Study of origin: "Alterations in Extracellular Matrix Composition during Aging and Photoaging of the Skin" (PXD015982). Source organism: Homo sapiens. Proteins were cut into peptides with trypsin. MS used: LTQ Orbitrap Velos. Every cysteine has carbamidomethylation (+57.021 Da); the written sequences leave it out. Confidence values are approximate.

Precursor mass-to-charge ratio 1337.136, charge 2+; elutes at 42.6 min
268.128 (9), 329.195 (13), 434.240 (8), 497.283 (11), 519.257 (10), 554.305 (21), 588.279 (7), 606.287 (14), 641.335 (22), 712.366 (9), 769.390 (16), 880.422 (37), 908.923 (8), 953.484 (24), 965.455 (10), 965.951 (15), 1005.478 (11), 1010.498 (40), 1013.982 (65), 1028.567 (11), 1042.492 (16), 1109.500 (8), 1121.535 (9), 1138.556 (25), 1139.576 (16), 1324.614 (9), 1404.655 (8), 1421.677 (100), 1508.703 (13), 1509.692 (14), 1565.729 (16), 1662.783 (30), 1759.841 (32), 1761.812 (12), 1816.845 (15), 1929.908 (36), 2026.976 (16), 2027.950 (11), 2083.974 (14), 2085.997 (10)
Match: GFSGLQGPP[Oxidation]GPPGSPGEQGPSGASGPAGPR, good, 90%
Modifications: oxidation on P9
Theoretical neutral mass: 2672.2579 Da
Protein: Collagen alpha-1(I) chain (COL1A1, P02452)
Fragment assignments: 1421.68 y16; 1013.98 y23++; 1010.50 y12; 880.42 y20++; 1929.91 y22; 1759.84 y20; 1662.78 y19; 1138.56 y13; 953.48 y11; 641.34 y7; 554.31 y6; 2026.98 y23; 769.39 y9; 1042.49 y24++; 1565.73 y18; 1816.85 y21; 965.95 y22++ isotope; 2083.97 y24; 329.20 y3; 1508.70 y17; 497.28 y5; 1005.48 y23-NH3++; 519.26 int PP[Oxidation]GPPG; 965.46 y22++; 1121.54 y13-NH3; 1324.61 y15; 712.37 y8; 268.13 int GPP[Oxidation]; 908.92 y21++; 1404.66 y16-NH3